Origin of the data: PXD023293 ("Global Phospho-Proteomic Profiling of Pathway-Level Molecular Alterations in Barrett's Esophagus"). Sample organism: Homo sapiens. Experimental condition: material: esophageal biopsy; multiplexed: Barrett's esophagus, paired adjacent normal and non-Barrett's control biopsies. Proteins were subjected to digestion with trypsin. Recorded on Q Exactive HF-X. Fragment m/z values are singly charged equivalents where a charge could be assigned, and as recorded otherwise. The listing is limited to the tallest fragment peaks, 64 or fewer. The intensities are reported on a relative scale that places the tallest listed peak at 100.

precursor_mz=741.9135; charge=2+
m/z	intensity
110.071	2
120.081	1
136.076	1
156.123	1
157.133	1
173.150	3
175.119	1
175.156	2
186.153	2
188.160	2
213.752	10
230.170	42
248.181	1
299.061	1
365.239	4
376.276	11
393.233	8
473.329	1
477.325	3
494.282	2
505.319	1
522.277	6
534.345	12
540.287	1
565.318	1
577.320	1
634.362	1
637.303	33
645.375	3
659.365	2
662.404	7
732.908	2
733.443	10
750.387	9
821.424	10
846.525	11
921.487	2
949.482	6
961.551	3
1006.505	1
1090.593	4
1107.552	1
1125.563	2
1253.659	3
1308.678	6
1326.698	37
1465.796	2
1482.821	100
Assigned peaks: p+ = 1482.821; whole tag = 230.170; b3+ = 637.303; y3+ = 534.345; y1+ = 376.276; y6+ = 846.525; b5+ = 821.424; y5+ = 733.443; b4+ = 750.387; b1+ = 393.233; y4+ = 662.404; b2+ = 522.277; b6+ = 949.482; a1+ = 365.239; y8+ = 1090.593; y7+ = 961.551; y2+ = 477.325; y4-NH3+ = 645.375; p-H2O++ = 732.908; a2+ = 494.282; a6+ = 921.487; b7+ = 1006.505; b8+ = 1107.552; immonium Y = 136.076
Potential peptides:
  (tmt)-YEDIAQGTK(tmt)	0.99
Elemental formula: C60[13C]8H109N13[15N]2O21 | Theoretical neutral mass: 1481.8132 Da | Precursor mass error: -0.5 ppm | Explained intensity: 77% | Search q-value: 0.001 | Precursor neutral mass: 1481.812 Da | Specificity: one end was not made by the enzyme | Residues whose order the peaks leave open: none